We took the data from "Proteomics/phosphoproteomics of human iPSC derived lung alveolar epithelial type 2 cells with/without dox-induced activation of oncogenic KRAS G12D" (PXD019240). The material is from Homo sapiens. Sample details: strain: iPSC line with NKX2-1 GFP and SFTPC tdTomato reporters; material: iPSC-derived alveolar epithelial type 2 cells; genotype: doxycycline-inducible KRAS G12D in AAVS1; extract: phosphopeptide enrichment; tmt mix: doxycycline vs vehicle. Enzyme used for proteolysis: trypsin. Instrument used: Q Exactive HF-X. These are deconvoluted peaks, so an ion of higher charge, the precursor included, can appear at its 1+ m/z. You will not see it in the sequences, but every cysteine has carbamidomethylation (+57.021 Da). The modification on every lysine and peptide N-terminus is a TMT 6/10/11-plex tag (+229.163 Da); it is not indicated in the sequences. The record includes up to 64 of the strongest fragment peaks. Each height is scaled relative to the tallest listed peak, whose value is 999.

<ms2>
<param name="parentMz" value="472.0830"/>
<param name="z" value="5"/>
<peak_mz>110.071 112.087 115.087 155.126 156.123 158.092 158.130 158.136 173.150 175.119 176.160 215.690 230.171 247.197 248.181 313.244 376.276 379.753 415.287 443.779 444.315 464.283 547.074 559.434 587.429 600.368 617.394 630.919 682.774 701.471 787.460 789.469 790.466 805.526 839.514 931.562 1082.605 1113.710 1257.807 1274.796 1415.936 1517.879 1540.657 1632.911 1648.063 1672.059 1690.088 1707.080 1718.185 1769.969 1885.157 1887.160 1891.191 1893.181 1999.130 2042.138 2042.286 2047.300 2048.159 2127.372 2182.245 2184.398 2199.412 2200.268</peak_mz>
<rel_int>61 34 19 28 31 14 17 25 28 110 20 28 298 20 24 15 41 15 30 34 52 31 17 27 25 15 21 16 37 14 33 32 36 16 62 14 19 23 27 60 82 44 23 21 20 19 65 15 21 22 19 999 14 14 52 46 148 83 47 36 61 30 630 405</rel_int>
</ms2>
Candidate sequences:
* KHDNEGSGSKRPK - 0.90
PTMs: only the fixed ones; Precursor mass error: -0.3 ppm; Share of listed intensity explained: 17%; Source protein: X-ray repair cross-complementing protein 6 (XRCC6, P12956); Taxon: Homo sapiens; Stretches of unproven order: N4-E5, G6-P12
Explained peaks: 110.071: immonium H, 112.087: immonium R-17, 230.171: tag ion, 376.276: y1, 559.434: a1, 587.429: b1, 839.514: b3, 1082.605: b5, 1113.710: y6-17, 1274.796: y8, 1517.879: y10, 1632.911: y11, 1769.969: y12